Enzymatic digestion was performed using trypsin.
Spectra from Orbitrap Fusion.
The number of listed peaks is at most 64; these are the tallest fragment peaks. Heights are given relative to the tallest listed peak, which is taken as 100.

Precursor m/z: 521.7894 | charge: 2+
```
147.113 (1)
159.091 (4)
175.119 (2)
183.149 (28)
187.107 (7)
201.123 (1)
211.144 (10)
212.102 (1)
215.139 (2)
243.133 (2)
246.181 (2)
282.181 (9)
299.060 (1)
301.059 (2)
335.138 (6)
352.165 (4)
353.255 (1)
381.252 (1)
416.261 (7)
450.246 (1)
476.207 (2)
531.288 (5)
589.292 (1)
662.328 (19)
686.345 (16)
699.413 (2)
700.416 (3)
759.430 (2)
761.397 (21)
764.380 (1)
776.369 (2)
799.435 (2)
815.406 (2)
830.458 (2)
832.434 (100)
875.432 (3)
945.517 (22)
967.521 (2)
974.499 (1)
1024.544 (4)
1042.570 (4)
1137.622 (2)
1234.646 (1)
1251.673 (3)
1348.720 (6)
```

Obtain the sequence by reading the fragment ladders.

With m/z 521.7894 and charge 2+, the precursor has a neutral mass of 1041.564 Da.

We read the y series from the C-terminus, starting from water plus a proton (19.018):
y1 175.119: +156.101 = R
y3 416.261: +241.142 = possibly L/I + Q (order not shown)
y4 531.288: +115.027 = D
y5 662.328: +131.040 = M
y6 761.397: +99.069 = V
y7 832.434: +71.037 = A
y8 945.517: +113.083 = L/I
The gap from the last y ion to the whole peptide (MH+) is 97.05, which corresponds to P

b series, N-terminal end first, starting from the mass of a proton (1.007):
b2 211.144: +210.137 = possibly L/I + P (order not shown)
b3 282.181: +71.037 = A
b4 381.252: +99.071 = V

Result: PLAVMD[241.142 Da]R, incomplete where a mass is shown. Read L as L or I.

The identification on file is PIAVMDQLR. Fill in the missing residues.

The gap of 241.142 is QL, calculated 241.143.
Total: 1041.564 Da calculated, 1041.564 Da from the precursor.

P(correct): 99%
What each peak is: 175.119 (y1+) | 183.149 (a2+) | 211.144 (b2+) | 282.181 (b3+) | 353.255 (a4+) | 381.252 (b4+) | 416.261 (y3+) | 531.288 (y4+) | 662.328 (y5+) | 761.397 (y6+) | 815.406 (y7-NH3+) | 832.434 (y7+) | 945.517 (y8+) | 1042.570 (precursor+)